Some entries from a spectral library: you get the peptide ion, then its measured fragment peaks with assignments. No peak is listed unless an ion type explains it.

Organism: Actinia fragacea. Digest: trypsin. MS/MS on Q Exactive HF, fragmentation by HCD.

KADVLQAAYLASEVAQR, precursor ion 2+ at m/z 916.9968
BEGIN PEAKS
101.071|0.19 imm. Q
175.120|0.23 y1
315.166|0.20 b3
414.237|0.26 b4
499.326|0.24 a5
527.319|0.25 b5
689.357|0.19 y6
726.412|0.21 b7
760.392|0.29 y7
797.452|0.19 b8
873.480|0.37 y8
1036.542|0.70 y9
1107.581|0.71 y10
1178.616|1.00 y11
1306.673|0.88 y12
1419.761|0.56 y13
END PEAKS
Posterior probability: 0.99